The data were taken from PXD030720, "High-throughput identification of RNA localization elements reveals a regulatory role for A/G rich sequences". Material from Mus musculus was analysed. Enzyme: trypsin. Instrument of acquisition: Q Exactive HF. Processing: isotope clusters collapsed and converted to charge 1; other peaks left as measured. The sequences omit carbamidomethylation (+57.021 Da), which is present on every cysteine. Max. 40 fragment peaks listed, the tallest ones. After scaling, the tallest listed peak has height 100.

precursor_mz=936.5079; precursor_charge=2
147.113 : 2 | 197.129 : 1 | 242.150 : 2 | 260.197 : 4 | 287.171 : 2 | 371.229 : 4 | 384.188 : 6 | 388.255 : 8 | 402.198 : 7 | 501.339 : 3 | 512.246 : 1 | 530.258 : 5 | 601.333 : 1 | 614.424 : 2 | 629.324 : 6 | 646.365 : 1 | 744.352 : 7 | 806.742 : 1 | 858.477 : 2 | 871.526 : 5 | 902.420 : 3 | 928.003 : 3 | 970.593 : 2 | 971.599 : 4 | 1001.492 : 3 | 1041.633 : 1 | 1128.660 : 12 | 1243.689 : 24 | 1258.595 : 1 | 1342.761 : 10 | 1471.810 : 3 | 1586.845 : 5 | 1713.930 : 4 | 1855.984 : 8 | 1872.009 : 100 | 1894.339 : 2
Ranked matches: {"ASKDQVDSAVQELLQLK": 0.99}
Chemical formula: C80H138N22O29; Calculated monoisotopic mass: 1871.0000 Da; Mass error: +0.7 ppm; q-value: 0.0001; From protein: Bifunctional glutamate/proline--tRNA ligase (Eprs1, Q8CGC7); Residues: 923-939; Organism: Mus musculus; Precursor neutral mass: 1871.001 Da; Residues whose order the peaks leave open: A1-S2, Q11-E12
Assigned peaks:
y1+: 147.113
int LQ: 242.150
y2+: 260.197
b3+: 287.171
y3-NH3+: 371.229
b4-H2O+: 384.188
y3+: 388.255
b4+: 402.198
y4+: 501.339
b5-H2O+: 512.246
b5+: 530.258
a6+: 601.333
y5+: 614.424
b6+: 629.324
b7+: 744.352
y7+: 871.526
b9+: 902.420
p-NH3++: 928.003
y8+: 970.593
b10+: 1001.492
y9+: 1041.633
y10+: 1128.660
y11+: 1243.689
b12+: 1258.595
y12+: 1342.761
y15+: 1713.930
p+: 1872.009